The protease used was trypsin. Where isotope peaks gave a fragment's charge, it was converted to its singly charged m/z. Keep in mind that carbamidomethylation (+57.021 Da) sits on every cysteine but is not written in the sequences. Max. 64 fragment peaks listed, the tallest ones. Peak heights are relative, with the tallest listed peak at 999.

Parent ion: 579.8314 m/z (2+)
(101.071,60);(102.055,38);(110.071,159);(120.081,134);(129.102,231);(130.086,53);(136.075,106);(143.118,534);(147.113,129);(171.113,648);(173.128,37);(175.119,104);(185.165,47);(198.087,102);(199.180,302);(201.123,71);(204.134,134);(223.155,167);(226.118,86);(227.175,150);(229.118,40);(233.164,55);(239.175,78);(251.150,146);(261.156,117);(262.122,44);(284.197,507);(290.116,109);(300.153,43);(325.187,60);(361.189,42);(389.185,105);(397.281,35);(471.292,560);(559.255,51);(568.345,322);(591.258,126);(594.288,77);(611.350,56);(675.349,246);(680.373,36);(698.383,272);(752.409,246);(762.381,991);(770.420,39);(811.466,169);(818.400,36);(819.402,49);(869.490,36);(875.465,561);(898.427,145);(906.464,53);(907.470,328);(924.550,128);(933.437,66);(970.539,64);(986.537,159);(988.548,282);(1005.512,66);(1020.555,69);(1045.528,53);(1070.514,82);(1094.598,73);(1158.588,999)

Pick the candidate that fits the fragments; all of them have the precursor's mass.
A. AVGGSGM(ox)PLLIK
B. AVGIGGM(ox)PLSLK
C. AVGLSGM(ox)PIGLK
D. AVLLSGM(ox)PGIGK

D, i.e. AVLLSGM(ox)PGIGK. Matched b and y ions per candidate: 3 for A, 3 for B, 3 for C and 10 for D.

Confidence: 0.99
Explained peaks:
y1-H2O 129.10
y1-NH3 130.09
a2 143.12
y1 147.11
b2 171.11
internal LS-CO 173.13
internal LL-CO 199.18
internal LS 201.12
y2 204.13
internal LL 227.18
b3 284.20
internal PGIG 325.19
b4 397.28
y5 471.29
y7-CH4SO 611.35
y7 675.35
y8-CH4SO 698.38
y8 762.38
y9-CH4SO 811.47
y9 875.47
y10-CH4SO 924.55
y10-H2O 970.54
y10 988.55